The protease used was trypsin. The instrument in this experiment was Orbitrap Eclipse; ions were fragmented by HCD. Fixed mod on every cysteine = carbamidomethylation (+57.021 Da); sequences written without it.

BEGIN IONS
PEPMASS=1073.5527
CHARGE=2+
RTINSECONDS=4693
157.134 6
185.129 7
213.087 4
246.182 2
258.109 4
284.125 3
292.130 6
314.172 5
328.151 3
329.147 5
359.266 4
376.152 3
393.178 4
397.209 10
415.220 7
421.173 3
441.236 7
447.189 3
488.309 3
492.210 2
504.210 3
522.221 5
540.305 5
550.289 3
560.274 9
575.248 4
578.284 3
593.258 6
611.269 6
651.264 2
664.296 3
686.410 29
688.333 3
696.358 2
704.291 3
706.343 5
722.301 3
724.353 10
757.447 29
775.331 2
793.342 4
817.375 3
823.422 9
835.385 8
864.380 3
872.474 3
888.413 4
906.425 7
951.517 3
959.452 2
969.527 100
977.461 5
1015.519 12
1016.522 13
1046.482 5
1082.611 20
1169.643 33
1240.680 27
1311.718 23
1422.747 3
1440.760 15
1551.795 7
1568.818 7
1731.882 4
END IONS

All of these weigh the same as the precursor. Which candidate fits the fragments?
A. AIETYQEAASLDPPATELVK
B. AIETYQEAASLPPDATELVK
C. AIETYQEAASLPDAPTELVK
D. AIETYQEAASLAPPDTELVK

Choice C (AIETYQEAASLPDAPTELVK). Looking at matched b and y ions, we get 20 for A, 20 for B, 22 for C and 19 for D.

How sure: firm
Explained peaks:
mz,ion
157.134,a2+
185.129,b2+
213.087,int PD
246.182,y2+
258.109,int QE
284.125,int PDA
292.130,int YQ
314.172,b3+
328.151,int PTE
329.147,int QEA
359.266,y3+
393.178,int TYQ
397.209,b4-H2O+
415.220,b4+
421.173,int YQE
441.236,int PTEL
488.309,y4+
492.210,int YQEA
522.221,int ETYQ
540.305,int PTELV
550.289,a5+
560.274,b5-H2O+
578.284,b5+
611.269,int PDAPTE
686.410,y6+
688.333,b6-H2O+
706.343,b6+
757.447,y7+
817.375,b7-H2O+
835.385,b7+
872.474,y8+
888.413,b8-H2O+
906.425,b8+
951.517,y9-H2O+
959.452,b9-H2O+
969.527,y9+
977.461,b9+
1046.482,b10-H2O+
1082.611,y10+
1169.643,y11+
1240.680,y12+
1311.718,y13+
1422.747,y14-H2O+
1440.760,y14+
1551.795,y15-NH3+
1568.818,y15+
1731.882,y16+